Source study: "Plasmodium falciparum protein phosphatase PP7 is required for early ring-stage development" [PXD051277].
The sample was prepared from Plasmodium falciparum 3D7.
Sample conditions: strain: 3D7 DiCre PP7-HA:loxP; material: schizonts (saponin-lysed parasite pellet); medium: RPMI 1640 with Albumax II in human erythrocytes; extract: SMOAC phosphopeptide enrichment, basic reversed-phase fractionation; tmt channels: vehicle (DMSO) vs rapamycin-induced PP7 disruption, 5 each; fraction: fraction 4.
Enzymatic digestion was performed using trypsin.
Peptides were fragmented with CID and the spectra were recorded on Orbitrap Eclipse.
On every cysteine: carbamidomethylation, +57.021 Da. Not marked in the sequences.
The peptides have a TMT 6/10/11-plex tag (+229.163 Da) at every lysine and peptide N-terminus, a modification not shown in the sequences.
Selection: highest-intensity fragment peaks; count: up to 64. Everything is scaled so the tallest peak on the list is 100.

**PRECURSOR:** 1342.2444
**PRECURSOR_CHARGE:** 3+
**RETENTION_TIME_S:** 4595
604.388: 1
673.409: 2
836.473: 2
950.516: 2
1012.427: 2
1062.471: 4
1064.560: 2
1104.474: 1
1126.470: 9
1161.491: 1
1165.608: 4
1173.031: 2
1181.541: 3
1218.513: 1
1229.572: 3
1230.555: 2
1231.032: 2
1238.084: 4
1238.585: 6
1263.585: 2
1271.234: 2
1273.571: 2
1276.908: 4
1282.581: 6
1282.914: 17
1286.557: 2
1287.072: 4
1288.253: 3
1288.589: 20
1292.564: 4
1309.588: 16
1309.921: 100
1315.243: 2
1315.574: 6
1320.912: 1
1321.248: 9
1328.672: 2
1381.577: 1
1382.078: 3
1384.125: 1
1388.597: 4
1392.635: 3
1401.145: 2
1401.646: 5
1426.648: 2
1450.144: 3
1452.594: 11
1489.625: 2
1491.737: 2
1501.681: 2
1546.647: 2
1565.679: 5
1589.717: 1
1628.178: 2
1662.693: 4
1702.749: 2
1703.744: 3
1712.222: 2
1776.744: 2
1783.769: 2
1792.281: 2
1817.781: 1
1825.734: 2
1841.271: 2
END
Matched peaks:
mz,ion
604.388,y3
673.409,y4-H3PO4
836.473,y5-H3PO4
950.516,y6-H3PO4
1012.427,b6
1062.471,b7-CH4SO
1064.560,y7-H3PO4
1104.474,b16^2
1126.470,b7
1161.491,b17^2
1165.608,y8-H3PO4
1181.541,y17-H3PO4^2
1218.513,b18^2
1238.084,y18-H3PO4^2
1238.585,y18-H3PO4^2 iso1
1263.585,y8
1273.571,b9-CH4SO
1287.072,y18^2
1309.588,precursor-H3PO4^3
1320.912,precursor-CH4SO^3
1328.672,y9-H3PO4
1381.577,b20^2
1382.078,b20^2 iso1
1388.597,b10-CH4SO
1401.145,y21-H3PO4^2
1401.646,y21-H3PO4^2 iso1
1426.648,y9
1450.144,y21^2
1452.594,b10
1491.737,y10-H3PO4
1501.681,b11-CH4SO
1565.679,b11
1589.717,y10
1702.749,b12
1703.744,y11
Candidate peptides:
1) DNENM(ox)YNPNDIHNNNYNNYYTNNYS(ph)VEK, secure
Modifications: oxidation on M5 and phosphorylation on S25
Chemical formula: C163[13C]8H245N44[15N]2O63PS
Monoisotopic mass: 4023.7049 Da
Cleavages seen: 11 of 27
From protein: Inner membrane complex protein 1e, putative (PF3D7_0304100, O97229)
Organism: Plasmodium falciparum
Measured neutral mass: 4023.711 Da
Order not shown by the fragments: D1-Y6, P8-D10, N13-Y16, T21-S25, V26-K28